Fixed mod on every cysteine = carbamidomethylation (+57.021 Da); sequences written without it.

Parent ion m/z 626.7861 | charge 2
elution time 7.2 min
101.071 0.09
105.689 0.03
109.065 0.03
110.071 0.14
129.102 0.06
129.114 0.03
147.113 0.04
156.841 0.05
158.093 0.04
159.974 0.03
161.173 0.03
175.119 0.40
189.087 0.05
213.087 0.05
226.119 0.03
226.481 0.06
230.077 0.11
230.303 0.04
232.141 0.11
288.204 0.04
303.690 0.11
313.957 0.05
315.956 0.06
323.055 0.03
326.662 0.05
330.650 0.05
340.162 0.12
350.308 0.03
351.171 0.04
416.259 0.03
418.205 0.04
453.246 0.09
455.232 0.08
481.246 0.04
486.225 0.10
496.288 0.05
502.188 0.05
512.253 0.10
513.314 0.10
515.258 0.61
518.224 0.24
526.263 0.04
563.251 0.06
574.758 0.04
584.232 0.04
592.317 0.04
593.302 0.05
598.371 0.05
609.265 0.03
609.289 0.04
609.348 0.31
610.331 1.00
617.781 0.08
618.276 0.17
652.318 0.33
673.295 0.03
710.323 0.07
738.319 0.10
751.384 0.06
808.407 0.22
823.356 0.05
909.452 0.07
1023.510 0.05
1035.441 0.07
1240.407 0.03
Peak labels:
m/z 110.071: Imm-H
m/z 129.114: Imm-R
m/z 158.093: y1-NH3
m/z 175.119: y1
m/z 230.077: b2
m/z 232.141: y2
m/z 326.662: y6++
m/z 418.205: y4
m/z 455.232: y9++
m/z 502.188: b5
m/z 512.253: y10++
m/z 515.258: y5
m/z 584.232: b6-NH3
m/z 617.781: p-H2O++
m/z 618.276: p-NH3++
m/z 652.318: y6
m/z 710.323: a7
m/z 738.319: b7
m/z 751.384: y7
m/z 808.407: y8
m/z 909.452: y9
Proposed peptide: DNNTGVHPGEGR, probability 99%
Modified residues: none; Chemical formula: C49H77N19O20; Monoisotopic mass: 1251.5592 Da; Mass error: -1.3 ppm; Intensity explained: 44%; Neutral mass: 1251.558 Da; Residues whose order the peaks leave open: D1-N2, G9-E10

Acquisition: Cleavage enzyme: trypsin. Instrument: Orbitrap Exploris 480; fragmentation: HCD.